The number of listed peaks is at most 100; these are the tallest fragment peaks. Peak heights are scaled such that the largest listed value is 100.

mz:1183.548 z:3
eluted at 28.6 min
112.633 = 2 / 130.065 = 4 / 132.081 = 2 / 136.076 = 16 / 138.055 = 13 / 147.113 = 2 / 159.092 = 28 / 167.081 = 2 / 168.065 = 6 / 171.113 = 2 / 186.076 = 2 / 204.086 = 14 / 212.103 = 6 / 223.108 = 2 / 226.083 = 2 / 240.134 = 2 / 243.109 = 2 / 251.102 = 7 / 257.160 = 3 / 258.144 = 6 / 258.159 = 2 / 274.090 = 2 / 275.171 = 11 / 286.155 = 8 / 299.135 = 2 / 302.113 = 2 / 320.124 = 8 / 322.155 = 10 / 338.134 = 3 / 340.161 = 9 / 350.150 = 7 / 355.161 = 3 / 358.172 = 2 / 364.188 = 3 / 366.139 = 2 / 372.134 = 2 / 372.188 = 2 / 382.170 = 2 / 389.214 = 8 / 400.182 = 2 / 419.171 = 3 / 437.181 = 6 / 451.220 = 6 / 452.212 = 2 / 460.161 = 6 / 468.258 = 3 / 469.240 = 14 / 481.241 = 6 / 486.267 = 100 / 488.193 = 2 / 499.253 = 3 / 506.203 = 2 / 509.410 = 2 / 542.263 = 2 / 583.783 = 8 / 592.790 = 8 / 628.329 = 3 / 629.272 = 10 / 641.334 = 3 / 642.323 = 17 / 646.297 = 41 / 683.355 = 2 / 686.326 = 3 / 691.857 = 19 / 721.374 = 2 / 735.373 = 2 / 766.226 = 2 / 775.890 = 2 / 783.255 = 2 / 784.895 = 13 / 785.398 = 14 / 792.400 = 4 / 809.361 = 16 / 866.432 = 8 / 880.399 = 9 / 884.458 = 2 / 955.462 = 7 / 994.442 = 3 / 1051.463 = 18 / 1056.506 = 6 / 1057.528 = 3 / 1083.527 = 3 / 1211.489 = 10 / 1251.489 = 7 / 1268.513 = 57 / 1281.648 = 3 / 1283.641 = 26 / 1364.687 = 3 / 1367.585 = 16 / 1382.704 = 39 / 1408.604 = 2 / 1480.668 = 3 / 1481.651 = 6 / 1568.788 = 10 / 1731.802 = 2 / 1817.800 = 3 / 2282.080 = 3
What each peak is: 147.11 -> y1 | 275.17 -> y2 | 389.21 -> y3 | 486.27 -> y4 | 646.30 -> y5 | 809.36 -> y6 | 880.40 -> y7 | 994.44 -> y8 | 1051.46 -> y9 | 1211.49 -> y10 | 1268.51 -> y11 | 1367.59 -> y12 | 1480.67 -> y13 | 1817.80 -> y16 | 400.18 -> b4 | 499.25 -> b5 | 792.40 -> b8 | 955.46 -> b9 | 1056.51 -> b10 | 592.79 -> b11(2+) | 1283.64 -> b12 | 642.32 -> b12(2+) | 1382.70 -> b13 | 691.86 -> b13(2+) | 1568.79 -> b14 | 784.90 -> b14(2+) | 866.43 -> b15(2+) | 257.16 -> y2-18 | 258.14 -> y2-17 | 372.19 -> y3-17 | 468.26 -> y4-18 | 469.24 -> y4-17 | 629.27 -> y5-17 | 1251.49 -> y11-17 | 382.17 -> b4-18 | 481.24 -> b5-18 | 583.78 -> b11-18(2+) | 1364.69 -> b13-18 | 775.89 -> b14-18(2+) | 171.11 -> AV internal | 212.10 -> PN internal | 223.11 -> YS-28 internal | 243.11 -> NQ internal | 251.10 -> YS internal | 258.16 -> VW-28 internal | 286.16 -> VW internal | 299.14 -> P[Oxidation]NA internal | 320.12 -> YSS-18 internal | 322.16 -> WY-28 internal | 338.13 -> YSS internal | 340.16 -> PNQ internal | 350.15 -> WY internal | 364.19 -> SYL internal | 372.13 -> C[Carbamidomethyl]PN internal | 419.17 -> WYS-18 internal | 437.18 -> WYS internal | 451.22 -> SSYL internal | 136.08 -> immonium Y | 159.09 -> immonium W | 785.40 -> b14(2+) M+1
Ranking:
1) TP[Oxidation]NAVVGHYTQVVWYSSYLVGC[Carbamidomethyl]GNAYC[Carbamidomethyl]PNQK: likely

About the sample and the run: In terms of species, the sample is from Homo sapiens. The sample: material: sputum. Peptides were generated by digestion with trypsin. The spectra were recorded on Q Exactive HF.